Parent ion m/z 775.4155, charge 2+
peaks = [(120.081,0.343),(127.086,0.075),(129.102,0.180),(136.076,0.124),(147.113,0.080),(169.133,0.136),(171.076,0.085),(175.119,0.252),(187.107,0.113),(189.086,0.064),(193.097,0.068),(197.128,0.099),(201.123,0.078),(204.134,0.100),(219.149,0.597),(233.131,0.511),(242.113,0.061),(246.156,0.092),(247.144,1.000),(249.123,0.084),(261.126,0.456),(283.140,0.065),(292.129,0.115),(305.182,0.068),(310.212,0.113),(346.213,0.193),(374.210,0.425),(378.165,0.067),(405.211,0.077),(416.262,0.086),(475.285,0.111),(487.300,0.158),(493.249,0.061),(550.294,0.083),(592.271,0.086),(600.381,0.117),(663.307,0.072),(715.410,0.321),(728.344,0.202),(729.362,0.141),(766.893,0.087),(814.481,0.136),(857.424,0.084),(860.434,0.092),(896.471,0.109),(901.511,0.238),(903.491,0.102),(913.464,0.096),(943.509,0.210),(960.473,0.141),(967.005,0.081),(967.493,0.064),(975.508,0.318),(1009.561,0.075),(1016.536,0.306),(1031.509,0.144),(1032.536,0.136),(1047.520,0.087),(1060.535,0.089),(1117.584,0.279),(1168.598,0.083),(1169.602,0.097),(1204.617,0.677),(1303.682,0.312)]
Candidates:
  VFVSTDSVDIAAVAR (0.99)
Modified residues: none; Formula: C68H112N18O23; Precursor mass error: +1.1 ppm; Explained intensity: 49%; Backbone bonds with an ion: 12 of 14; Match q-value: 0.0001; Measured neutral mass: 1548.816 Da
Annotated peaks: 175.119 -> y1 +R; 246.156 -> y2 +A; 416.262 -> y4 +AV; 487.300 -> y5 +A; 600.381 -> y6 +I; 715.410 -> y7 +D; 814.481 -> y8 +V; 901.511 -> y9 +S; 1016.536 -> y10 +D; 1117.584 -> y11 +T; 1204.617 -> y12 +S; 1303.682 -> y13 +V; 247.144 -> b2 +VF; 346.213 -> b3 +V; 550.294 -> y11-H2O^2; 219.149 -> a2; 171.076 -> internal-ST-H2O; 187.107 -> internal-VS; 189.086 -> internal-ST; 120.081 -> immonium F

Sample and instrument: Conditions of this sample: organism: Synechococcus; treatment: uninfected. Proteins were digested with trypsin. The spectra come from Q Exactive, and fragmentation was by HCD.